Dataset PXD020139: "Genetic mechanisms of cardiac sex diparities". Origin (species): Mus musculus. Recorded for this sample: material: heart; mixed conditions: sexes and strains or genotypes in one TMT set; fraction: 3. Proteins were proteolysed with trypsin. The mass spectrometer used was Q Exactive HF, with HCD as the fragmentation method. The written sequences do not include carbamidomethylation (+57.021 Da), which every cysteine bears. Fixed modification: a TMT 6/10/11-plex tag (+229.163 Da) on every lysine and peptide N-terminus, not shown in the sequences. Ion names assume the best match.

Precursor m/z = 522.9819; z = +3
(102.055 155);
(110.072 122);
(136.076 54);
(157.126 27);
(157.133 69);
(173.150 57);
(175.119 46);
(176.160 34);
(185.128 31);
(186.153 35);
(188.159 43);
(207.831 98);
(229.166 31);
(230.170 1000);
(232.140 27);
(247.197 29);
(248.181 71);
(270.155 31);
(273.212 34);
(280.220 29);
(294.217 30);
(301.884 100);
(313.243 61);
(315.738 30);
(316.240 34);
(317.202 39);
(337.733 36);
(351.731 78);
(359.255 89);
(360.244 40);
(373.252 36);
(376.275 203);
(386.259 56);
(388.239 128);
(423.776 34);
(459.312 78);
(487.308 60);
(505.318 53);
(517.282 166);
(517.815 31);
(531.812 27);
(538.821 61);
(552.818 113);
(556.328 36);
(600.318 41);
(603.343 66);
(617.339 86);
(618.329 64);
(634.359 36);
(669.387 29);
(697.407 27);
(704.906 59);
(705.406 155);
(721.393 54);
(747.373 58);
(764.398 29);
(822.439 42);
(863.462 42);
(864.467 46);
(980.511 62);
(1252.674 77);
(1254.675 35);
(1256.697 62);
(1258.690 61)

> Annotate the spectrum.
[(376.275, "y(1) +K"), (505.318, "y(2) +E"), (634.359, "y(3) +E"), (721.393, "y(4) +S"), (822.439, "y(5) +T"), (980.511, "y(7) +SA"), (294.217, "b(1)++ +K"), (337.733, "b(2)++ +S"), (373.252, "b(3)++ +A"), (423.776, "b(4)++ +T"), (531.812, "b(6)++ +SE"), (487.308, "y(2)-H2O"), (617.339, "y(3)-NH3"), (102.055, "immonium E"), (230.170, "intact tag")]

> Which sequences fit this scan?
KSATSEEK
Probability: 99%